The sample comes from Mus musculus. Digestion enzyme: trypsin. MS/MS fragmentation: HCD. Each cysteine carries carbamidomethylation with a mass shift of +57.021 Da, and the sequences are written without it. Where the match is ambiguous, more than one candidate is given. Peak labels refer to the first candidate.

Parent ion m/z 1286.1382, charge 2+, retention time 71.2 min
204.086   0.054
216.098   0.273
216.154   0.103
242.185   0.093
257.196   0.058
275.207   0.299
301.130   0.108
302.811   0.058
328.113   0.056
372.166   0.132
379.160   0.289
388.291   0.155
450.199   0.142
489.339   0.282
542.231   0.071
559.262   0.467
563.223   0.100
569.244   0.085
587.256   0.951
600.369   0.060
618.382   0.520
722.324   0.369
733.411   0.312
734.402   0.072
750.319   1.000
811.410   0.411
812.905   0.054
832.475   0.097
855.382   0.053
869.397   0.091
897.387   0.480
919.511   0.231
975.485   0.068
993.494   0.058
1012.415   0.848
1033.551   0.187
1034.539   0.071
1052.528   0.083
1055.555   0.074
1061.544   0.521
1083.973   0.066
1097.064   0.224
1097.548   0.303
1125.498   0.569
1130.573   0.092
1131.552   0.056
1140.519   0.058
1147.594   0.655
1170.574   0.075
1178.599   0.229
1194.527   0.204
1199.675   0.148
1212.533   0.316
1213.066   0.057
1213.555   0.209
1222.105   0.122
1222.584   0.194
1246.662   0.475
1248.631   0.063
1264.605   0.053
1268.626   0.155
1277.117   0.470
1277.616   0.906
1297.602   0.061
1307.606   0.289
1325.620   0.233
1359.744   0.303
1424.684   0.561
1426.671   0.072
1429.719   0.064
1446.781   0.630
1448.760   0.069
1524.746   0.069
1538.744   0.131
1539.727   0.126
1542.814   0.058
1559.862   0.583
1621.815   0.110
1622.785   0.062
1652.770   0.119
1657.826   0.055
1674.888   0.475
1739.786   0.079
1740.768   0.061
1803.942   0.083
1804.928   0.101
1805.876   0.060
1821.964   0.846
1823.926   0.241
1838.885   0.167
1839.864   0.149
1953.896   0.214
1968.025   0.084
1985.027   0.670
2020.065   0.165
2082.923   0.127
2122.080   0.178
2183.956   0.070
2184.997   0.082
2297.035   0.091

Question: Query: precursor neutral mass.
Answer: The calculation (m/z − 1.00728) × 2 returns 2570.262 Da.

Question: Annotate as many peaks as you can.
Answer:
b2: 216.098
int LK: 242.185
y2-H2O: 257.196
y2: 275.207
int HY: 301.130
int YAH: 372.166
b3: 379.160
y3: 388.291
b4: 450.199
y4: 489.339
a5: 559.262
int HYFD: 563.223
b5-H2O: 569.244
b5: 587.256
y5-H2O: 600.369
y5: 618.382
a6: 722.324
y6: 733.411
b6: 750.319
y7: 832.475
a7: 869.397
b7: 897.387
y8: 919.511
b8: 1012.415
y9: 1033.551
y18^2: 1061.544
y19^2: 1097.064
b9: 1125.498
y10-NH3: 1130.573
b20-NH3^2: 1140.519
y10: 1147.594
y20^2: 1178.599
b10-H2O: 1194.527
b10: 1212.533
y11: 1246.662
prec-NH3^2: 1277.616
b11-H2O: 1307.606
b11: 1325.620
y12: 1359.744
b12: 1424.684
y13: 1446.781
y14: 1559.862
b14: 1652.770
y15: 1674.888
b15: 1739.786
y16-H2O: 1803.942
y16-NH3: 1804.928
y16: 1821.964
b16: 1838.885
b17: 1953.896
y17: 1985.027
b18: 2082.923
y18: 2122.080

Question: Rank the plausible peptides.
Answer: SQYAHYFDLSLVNNSVDETLKK
Match probability: 0.99

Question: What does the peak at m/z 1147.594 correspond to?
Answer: The annotation at m/z 1147.594 is y10, which stands for the last 10 residues (NNSVDETLKK), charge 1+.

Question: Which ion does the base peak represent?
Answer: At m/z 750.319 the ion is b6, which denotes the first 6 residues (SQYAHY), charge 1+.

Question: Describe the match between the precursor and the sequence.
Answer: From the calculated m/z, 1286.1399, an error of -1.3 ppm follows.